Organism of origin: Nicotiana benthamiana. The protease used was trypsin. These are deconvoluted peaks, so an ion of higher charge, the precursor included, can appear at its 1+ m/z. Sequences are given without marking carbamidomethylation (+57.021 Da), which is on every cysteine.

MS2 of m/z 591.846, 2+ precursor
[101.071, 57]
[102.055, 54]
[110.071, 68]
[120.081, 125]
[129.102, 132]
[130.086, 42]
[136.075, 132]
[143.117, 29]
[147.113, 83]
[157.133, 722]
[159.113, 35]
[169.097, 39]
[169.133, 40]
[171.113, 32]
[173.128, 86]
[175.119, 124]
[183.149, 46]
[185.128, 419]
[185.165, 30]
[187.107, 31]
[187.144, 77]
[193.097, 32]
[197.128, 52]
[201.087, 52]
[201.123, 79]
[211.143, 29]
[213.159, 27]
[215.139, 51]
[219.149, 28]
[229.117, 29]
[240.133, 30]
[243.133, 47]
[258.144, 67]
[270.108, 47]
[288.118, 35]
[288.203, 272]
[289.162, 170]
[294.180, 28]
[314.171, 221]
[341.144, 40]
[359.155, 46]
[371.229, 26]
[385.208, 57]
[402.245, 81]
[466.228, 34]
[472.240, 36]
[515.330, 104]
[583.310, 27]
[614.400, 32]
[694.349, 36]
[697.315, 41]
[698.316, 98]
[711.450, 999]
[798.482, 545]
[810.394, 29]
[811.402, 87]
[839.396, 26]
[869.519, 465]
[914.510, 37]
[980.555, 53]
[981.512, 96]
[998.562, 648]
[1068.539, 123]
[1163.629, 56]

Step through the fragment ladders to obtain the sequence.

The precursor m/z of 591.846 at charge 2+ translates to a neutral mass of 1181.677 Da.

With water plus a proton (19.018) as the starting point, the y ladder from the C-terminus reads:
y1 175.119: +156.101 = R
y 289.162: +114.043 = a gap consistent with N, or G + G
y 402.245: +113.083 = L/I
y 515.330: +113.085 = L/I
y 614.400: +99.070 = V
y 711.450: +97.050 = P
y 798.482: +87.032 = S
y 869.519: +71.037 = A
y 998.562: +129.043 = E
Beyond the last y ion, up to the whole peptide (MH+): 184.12 = tentatively A + L/I, order unknown

b ions read from the N-terminal end; the starting point is a proton (1.007):
b2 185.128: +184.121 = tentatively A + L/I, order unknown
b3 314.171: +129.043 = E
b4 385.208: +71.037 = A
b5 472.240: +87.032 = S

Combined: [184.121 Da]EASPVLL[114.043 Da]R. These steps give only the mass of each gap. Read L as L or I.

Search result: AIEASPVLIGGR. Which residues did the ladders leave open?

AI accounts for the 184.121 gap (calc. 184.121).
GG accounts for the 114.043 gap (calc. 114.043).
Its calculated mass is 1181.677 Da, and the precursor gives 1181.677.

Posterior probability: 99%
Fragment annotation: 102.055: Imm-E | 143.117: IG-CO internal | 157.133: a2 | 169.133: PV-CO internal | 171.113: IG internal | 175.119: y1 | 185.128: b2 | 185.165: VL-CO internal | 197.128: PV internal | 201.087: EA internal | 213.159: VL internal | 215.139: IE-CO internal | 243.133: IE internal | 270.108: EAS-H2O internal | 288.118: EAS internal | 289.162: y3 | 314.171: b3 | 385.208: b4 | 402.245: y4 | 472.240: b5 | 515.330: y5 | 614.400: y6 | 711.450: y7 | 798.482: y8 | 869.519: y9 | 980.555: y10-H2O | 998.562: y10